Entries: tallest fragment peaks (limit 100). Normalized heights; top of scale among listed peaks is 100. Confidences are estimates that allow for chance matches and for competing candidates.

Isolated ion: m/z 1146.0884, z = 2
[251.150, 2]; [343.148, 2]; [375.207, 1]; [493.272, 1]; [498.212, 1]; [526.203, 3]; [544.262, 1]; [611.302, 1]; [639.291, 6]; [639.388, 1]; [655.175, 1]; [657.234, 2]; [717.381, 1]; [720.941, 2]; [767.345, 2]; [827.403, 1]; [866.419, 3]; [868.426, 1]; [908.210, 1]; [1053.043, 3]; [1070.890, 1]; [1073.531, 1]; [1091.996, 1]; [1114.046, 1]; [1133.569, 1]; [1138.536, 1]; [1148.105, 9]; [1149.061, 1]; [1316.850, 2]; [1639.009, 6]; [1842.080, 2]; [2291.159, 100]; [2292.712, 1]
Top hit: GEMAHIQVGQMTQAGLLEHLK (confidence 0.90)
PTMs: none
Chemical formula: C98H163N29O30S2
Backbone bonds with an ion: 6 of 20
Organism: Homo sapiens
Ion assignments: 639.388: y5, 1053.043: y19 2+, 526.203: b5, 639.291: b6, 767.345: b7, 866.419: b8, 498.212: a5, 2291.159: precursor

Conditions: The sample originates from Homo sapiens. Recorded for this sample: strain: Caco-2; material: cells. enzyme=trypsin. These spectra were measured on Q Exactive. Multiply charged fragments may be listed at their singly charged m/z, since the data were charge-deconvoluted.